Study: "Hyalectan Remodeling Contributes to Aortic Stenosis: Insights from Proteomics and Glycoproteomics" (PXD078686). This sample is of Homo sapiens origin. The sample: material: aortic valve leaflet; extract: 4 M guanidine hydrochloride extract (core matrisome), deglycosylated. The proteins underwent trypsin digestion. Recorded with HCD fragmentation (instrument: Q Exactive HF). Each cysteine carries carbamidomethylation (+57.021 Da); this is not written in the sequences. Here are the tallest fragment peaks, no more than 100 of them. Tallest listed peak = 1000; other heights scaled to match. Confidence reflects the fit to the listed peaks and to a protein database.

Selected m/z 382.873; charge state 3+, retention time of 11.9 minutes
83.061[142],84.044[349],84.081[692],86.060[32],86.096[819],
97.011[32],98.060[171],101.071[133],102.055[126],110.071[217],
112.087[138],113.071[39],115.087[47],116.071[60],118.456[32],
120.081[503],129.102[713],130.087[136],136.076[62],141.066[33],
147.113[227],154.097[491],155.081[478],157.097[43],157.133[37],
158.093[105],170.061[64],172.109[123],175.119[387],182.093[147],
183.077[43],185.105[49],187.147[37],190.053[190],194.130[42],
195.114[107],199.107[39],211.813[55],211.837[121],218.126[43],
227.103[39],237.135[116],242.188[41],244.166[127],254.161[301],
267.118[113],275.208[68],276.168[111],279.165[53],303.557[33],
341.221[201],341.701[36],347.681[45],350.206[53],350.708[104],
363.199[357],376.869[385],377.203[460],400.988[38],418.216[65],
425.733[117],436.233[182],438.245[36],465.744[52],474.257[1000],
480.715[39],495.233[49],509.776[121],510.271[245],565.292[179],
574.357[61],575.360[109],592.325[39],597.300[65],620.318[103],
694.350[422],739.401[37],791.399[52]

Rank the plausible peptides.
QAPRPSFSTR
Match probability: 99%

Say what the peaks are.
84.044 [Imm-Q-NH3], 101.071 [a1], 112.087 [Imm-R-NH3], 120.081 [Imm-F], 158.093 [y1-NH3], 172.109 [a2], 175.119 [y1], 182.093 [b2-H2O], 183.077 [b2-NH3], 218.126 [b4-H2O++], 276.168 [y2], 347.681 [y6++], 363.199 [y3], 376.869 [p-H2O+++], 377.203 [p-NH3+++], 425.733 [y7++], 436.233 [b8++], 438.245 [int(PRPS)], 465.744 [y8-NH3++], 474.257 [y8++], 509.776 [y9++], 510.271 [y4], 597.300 [y5], 620.318 [b6-NH3], 694.350 [y6]

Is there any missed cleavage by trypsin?
Zero missed sites.

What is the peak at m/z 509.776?
Peak m/z 509.776 -> y9++: the last 9 residues (APRPSFSTR), charge 2+.

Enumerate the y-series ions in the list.
y1, y2, y3, y4, y5, y6, y7, y8 and y9.